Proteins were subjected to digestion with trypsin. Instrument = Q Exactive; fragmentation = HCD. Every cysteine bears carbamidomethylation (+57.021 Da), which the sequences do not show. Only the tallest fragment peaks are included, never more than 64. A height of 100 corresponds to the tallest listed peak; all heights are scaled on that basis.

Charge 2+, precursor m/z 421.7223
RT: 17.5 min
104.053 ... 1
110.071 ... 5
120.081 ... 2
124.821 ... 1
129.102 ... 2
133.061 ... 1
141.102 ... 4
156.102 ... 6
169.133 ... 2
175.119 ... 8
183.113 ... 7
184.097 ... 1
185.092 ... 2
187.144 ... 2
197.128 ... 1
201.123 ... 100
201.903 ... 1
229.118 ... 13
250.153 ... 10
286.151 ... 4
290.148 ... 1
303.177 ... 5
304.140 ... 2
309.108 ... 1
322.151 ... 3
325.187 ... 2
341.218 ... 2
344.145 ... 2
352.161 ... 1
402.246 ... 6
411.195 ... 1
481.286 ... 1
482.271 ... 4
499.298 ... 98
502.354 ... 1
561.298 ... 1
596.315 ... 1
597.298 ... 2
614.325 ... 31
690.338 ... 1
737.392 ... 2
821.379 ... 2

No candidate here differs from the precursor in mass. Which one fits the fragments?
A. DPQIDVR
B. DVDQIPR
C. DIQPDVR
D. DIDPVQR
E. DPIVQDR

Candidate D. The counts of b and y ions that match are 1 for A, 1 for B, 3 for C, 8 for D and 2 for E.

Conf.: very strong, 99%
Assigned peaks: 169.133 is internal-PV-CO; 175.119 is y1; 197.128 is internal-PV; 201.123 is a2; 229.118 is b2; 250.153 is y4^2; 286.151 is y2-NH3; 303.177 is y2; 325.187 is internal-PVQ; 344.145 is b3; 402.246 is y3; 481.286 is y4-H2O; 482.271 is y4-NH3; 499.298 is y4; 596.315 is y5-H2O; 597.298 is y5-NH3; 614.325 is y5